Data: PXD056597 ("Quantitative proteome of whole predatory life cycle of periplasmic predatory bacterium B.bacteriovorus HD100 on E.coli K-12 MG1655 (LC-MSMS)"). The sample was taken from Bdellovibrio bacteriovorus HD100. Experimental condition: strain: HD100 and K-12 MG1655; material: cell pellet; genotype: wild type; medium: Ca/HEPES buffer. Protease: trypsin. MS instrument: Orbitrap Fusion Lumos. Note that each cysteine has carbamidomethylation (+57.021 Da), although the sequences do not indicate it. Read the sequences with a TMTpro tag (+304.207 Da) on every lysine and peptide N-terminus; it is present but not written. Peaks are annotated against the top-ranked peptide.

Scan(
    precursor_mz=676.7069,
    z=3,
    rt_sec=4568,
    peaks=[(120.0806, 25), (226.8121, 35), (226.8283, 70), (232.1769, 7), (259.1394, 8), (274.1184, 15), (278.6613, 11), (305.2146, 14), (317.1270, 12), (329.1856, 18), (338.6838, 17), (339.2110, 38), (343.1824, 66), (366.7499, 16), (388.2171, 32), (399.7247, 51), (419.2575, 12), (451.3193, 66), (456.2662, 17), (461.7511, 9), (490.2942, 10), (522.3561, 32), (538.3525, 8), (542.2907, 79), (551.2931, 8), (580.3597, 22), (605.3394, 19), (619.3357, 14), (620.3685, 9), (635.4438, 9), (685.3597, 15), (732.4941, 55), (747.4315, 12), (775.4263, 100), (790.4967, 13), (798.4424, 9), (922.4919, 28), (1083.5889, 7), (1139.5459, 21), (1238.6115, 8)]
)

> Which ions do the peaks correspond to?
{"451.3193": "y1", "580.3597": "y2", "339.2110": "y3^2+", "790.4967": "y4", "419.2575": "b2", "490.2942": "b3", "619.3357": "b4", "775.4263": "b6", "922.4919": "b7", "1139.5459": "b9", "1238.6115": "b10", "747.4315": "a6", "317.1270": "int(CGV)", "120.0806": "F immonium", "305.2146": "intact tag"}

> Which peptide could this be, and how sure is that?
GGAEGVFCGVLPEK (very high)
Likely also present: NHEIIGDIVPLAK [z=3] - y2 522.3561, y3 635.4438, b3 685.3597, y4 732.4941, b4 798.4424